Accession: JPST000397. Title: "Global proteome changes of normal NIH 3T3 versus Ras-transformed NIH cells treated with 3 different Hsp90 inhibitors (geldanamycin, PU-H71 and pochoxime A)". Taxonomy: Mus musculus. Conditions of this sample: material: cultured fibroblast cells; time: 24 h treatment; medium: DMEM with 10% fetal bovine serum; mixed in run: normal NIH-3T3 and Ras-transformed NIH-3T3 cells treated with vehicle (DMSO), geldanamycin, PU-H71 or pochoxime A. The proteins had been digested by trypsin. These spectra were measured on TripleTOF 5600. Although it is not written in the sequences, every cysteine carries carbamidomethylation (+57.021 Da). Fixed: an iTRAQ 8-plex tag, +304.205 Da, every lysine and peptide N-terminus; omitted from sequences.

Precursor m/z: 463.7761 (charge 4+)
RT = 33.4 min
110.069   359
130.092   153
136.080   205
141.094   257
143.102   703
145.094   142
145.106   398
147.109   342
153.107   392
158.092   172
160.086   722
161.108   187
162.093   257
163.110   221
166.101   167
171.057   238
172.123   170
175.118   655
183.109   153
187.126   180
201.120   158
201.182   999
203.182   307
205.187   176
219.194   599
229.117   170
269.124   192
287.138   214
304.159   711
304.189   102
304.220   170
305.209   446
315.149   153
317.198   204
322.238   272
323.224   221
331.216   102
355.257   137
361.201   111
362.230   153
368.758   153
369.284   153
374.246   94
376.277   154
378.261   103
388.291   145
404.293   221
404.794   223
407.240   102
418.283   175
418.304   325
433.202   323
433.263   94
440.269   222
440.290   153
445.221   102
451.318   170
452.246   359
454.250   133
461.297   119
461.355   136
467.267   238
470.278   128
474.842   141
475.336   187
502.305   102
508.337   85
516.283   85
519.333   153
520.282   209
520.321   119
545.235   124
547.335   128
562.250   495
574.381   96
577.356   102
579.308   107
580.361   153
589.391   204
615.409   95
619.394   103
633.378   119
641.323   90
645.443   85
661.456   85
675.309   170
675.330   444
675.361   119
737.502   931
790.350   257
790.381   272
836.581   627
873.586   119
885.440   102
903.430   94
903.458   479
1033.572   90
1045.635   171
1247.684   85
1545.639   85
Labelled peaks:
158.092,y(1)-NH3
175.118,y(1)
287.138,y(2)-NH3
304.159,y(2)
305.209,intact tag
433.202,y(3)
475.336,b(3)++
562.250,y(4)
589.391,b(5)++
675.330,y(5)
737.502,b(1)
790.350,y(6)
836.581,b(2)
885.440,y(7)-H2O
903.430,y(7)
Peptide: KVILDLEEER (99%)
Mods: only the fixed ones; Elemental formula: C68[13C]14H142N20[15N]2O25; Calculated mass: 1851.0927 Da; Error: -9.4 ppm; Explained intensity: 26%; Backbone bonds with an ion: 9 of 9; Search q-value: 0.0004; Protein: CTTNBP2 N-terminal-like protein (Cttnbp2nl, Q99LJ0); Protein positions: 110-119; Observed mass: 1851.075 Da; Residues whose order the peaks leave open: none